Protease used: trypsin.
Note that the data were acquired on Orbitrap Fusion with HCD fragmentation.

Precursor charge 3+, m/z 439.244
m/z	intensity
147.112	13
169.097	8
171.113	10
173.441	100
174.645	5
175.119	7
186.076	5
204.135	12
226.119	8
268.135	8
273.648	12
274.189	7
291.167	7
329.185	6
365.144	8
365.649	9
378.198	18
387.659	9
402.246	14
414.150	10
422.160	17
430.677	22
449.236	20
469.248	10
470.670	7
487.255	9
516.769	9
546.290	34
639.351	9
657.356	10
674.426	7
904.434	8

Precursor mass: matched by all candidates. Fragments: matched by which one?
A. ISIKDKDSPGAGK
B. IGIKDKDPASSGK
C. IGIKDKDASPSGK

Chosen: B (IGIKDKDPASSGK).

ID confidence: 99%
Fragment assignments:
546.29: y6
449.24: y5
378.20: y4
147.11: y1
204.14: y2
273.65: y6^2
171.11: b2
487.26: internal-KDKD
516.77: y10^2
904.43: y9
291.17: y3